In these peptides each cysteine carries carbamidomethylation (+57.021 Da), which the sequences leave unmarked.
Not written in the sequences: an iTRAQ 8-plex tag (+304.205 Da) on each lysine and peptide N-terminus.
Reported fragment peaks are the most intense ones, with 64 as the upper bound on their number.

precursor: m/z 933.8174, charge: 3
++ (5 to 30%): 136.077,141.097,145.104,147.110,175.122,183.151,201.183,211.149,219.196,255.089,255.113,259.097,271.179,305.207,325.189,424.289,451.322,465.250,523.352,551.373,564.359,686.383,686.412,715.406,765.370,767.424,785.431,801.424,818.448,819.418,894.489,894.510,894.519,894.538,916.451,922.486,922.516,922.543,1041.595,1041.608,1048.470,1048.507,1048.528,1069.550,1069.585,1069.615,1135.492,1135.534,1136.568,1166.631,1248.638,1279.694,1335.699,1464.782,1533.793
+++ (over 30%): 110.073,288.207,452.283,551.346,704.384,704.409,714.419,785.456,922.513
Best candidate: FVYAHFPINASISNN[Deamidated]N[Deamidated]SSIEIR (tentative, 60%); or FVYAHFPINASISN[Deamidated]NN[Deamidated]SSIEIR (speculative, 35%)
Annotated peaks (best match): 785.456: b4, 452.283: b1, 110.073: imm. H, 714.419: b3, 551.346: b2, 704.384: y6, 922.513: b5, 288.207: y2, 1069.585: b6, 175.122: y1, 1135.534: y10, 325.189: internal PIN, 136.077: imm. Y, 894.519: a5, 819.418: y7, 686.412: a3, 424.289: a1, 801.424: y7-H2O, 1464.782: b10, 523.352: a2, 1048.507: y9, 686.383: y6-H2O, 1048.528: b16++, 767.424: b11-H2O++, 1533.793: b11-H2O, 271.179: y2-NH3, 1279.694: b8, 1166.631: b7, 916.451: y8-H2O

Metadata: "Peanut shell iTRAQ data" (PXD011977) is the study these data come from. Taxonomy: Arachis hypogaea. Sample details: run type: fraction series; material: shell; extract: high-pH reversed-phase peptide fraction; itraq channels: mixed treatment conditions. Digested with trypsin. The measurements were made on TripleTOF 5600.